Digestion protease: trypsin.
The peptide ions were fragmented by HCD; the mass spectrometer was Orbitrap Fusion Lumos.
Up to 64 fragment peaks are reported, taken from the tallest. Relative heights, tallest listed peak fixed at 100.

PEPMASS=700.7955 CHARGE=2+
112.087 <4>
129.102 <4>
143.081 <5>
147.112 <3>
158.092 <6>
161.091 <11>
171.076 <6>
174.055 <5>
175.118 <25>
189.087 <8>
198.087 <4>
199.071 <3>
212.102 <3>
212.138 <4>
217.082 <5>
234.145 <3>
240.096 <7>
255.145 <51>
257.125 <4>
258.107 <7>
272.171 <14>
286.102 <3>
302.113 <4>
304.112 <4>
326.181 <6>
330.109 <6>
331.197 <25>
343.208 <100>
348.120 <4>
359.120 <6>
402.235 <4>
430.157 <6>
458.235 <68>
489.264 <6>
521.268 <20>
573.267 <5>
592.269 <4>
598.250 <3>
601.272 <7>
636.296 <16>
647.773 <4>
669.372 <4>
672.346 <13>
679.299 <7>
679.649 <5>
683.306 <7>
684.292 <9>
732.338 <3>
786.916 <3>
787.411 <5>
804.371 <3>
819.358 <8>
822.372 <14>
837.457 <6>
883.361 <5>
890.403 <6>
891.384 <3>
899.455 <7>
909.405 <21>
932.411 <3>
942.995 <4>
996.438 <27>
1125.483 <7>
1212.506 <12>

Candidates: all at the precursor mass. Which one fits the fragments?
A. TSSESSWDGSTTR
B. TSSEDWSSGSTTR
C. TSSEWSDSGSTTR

Final answer: A, TSSESSWDGSTTR. Looking at matched b and y ions, we get 9 for A, 6 for B and 6 for C.

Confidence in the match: 90%
Fragment annotation: imm. R-NH3 = 112.087 | y1-NH3+ = 158.092 | a2+ = 161.091 | b2-H2O+ = 171.076 | y1+ = 175.118 | b2+ = 189.087 | b3-H2O+ = 258.107 | int SSE-H2O = 286.102 | int SSE = 304.112 | y5+ = 521.268 | y11-NH3++ = 598.250 | y6+ = 636.296 | y7-H2O+ = 804.371 | y7+ = 822.372 | y8-H2O+ = 891.384 | y8+ = 909.405 | y9+ = 996.438 | y10+ = 1125.483 | y11+ = 1212.506